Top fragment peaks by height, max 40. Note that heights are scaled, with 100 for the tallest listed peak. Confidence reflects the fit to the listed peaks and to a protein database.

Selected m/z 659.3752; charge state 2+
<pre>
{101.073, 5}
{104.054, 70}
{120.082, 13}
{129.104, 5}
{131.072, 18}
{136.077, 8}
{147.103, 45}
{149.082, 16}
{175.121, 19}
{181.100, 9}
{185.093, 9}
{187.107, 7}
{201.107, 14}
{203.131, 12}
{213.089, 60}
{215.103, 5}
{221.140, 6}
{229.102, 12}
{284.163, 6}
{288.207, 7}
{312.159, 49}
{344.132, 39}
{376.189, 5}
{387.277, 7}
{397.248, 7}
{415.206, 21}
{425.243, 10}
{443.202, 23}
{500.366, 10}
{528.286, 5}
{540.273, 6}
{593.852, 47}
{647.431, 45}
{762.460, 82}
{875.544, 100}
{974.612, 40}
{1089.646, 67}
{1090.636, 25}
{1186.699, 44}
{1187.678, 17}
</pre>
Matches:
1. MPDVIDFLVLR, confident
Mods: none
Monoisotopic mass: 1316.7162 Da
Intensity explained: 81%
Bond coverage: 10 of 10
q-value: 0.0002
Precursor neutral mass: 1316.736 Da
Ions assigned: immonium M 104.054, immonium F 120.082, y1 175.121, int. PD-28 185.093, a2 201.107, int. PD 213.089, int. DV 215.103, b2 229.102, y2 288.207, int. PDV 312.159, b3 344.132, int. IDF 376.189, y3 387.277, a4 415.206, int. PDVI 425.243, b4 443.202, y4 500.366, int. PDVID 540.273, y10^2 593.852, y5 647.431, y6 762.460, y7 875.544, y8 974.612, y9 1089.646, y10 1186.699

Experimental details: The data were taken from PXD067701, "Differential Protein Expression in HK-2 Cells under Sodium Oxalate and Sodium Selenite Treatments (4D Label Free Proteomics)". The sample was sourced from Homo sapiens. Recorded for this sample: strain: HK-2; material: cells. Digest: trypsin. Measured on Q Exactive (HCD).